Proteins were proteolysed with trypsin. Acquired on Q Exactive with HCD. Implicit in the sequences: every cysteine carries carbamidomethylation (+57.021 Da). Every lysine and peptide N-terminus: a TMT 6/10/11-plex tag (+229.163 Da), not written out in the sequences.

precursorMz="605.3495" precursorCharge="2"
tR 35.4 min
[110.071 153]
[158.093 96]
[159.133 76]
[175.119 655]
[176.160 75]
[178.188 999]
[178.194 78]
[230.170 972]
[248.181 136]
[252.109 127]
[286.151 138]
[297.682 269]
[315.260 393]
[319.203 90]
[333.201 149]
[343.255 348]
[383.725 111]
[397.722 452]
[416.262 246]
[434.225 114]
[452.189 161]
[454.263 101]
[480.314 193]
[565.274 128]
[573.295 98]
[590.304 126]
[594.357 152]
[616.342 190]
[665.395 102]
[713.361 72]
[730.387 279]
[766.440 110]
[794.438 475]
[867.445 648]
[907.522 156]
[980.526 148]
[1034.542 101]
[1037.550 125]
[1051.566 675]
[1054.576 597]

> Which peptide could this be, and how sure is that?
IHNAELQR (confidence 0.99)

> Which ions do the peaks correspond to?
230.170 intact tag | 175.119 y1 | 867.445 y7 | 794.438 b5 | 397.722 b5++ | 315.260 a1 | 343.255 b1 | 730.387 y6 | 416.262 y3 | 480.314 b2 | 616.342 y5 | 452.189 int HNAE | 907.522 b6 | 110.071 imm H | 594.357 b3 | 333.201 b4++ | 286.151 y2-NH3 | 252.109 int HN | 434.225 y7++ | 766.440 a5 | 665.395 b4 | 454.263 b6++ | 158.093 y1-NH3 | 713.361 y6-NH3

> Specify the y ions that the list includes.
y1, y3, y5, y6 and y7.